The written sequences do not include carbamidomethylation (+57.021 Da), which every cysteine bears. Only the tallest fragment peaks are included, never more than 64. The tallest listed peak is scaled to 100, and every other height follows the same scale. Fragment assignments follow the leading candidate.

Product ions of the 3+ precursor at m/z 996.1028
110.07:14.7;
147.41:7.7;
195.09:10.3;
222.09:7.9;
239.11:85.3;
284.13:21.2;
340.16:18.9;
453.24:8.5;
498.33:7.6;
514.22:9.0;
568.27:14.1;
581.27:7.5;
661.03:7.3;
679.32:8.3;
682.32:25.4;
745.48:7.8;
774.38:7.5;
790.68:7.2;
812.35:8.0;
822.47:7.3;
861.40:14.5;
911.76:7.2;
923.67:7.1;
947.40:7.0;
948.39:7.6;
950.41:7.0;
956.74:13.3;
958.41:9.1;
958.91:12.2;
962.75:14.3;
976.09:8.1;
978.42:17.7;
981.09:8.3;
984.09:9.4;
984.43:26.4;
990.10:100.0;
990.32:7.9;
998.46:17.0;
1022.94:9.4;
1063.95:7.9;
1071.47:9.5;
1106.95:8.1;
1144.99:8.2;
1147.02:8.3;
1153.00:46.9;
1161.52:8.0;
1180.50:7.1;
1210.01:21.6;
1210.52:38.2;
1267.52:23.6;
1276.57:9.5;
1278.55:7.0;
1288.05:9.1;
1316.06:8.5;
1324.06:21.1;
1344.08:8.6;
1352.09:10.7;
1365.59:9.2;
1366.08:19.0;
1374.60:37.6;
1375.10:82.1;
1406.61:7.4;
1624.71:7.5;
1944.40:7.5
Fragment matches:
imm. H	110.07
b2+	239.11
y2+	284.13
b3+	340.16
b4+	453.24
y4+	514.22
b5+	568.27
y9++	581.27
b6+	682.32
y6+	774.38
y13++	812.35
y7+	861.40
y15++	958.41
y15++ M+1	958.91
prec-H2O+++	990.10
y8+	998.46
y16++	1022.94
b9+	1071.47
b18++	1106.95
y18++	1153.00
y9+	1161.52
b19++	1180.50
y19++	1210.01
y19++ M+1	1210.52
y20++	1267.52
b21-H2O++	1278.55
y21++	1324.06
b22++	1352.09
y22-H2O++	1365.59
y22-NH3++	1366.08
y22++	1374.60
y22++ M+1	1375.10
First choice: THTLDNPYEYENSFNYHSFLTEHQ
Assignment confidence: very high, 99%
Could also be: n/a
Modified residues: none | Precursor error: +0.8 ppm | Neutral mass: 2985.287 Da | Residues the ladder does not order: T1-H2, P7-Y8, Y10-E11, N12-N15, T21-E22, H23-Q24

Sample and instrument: The sample: run type: standard. The fragments were produced by HCD. Sample: chemically synthesised peptides.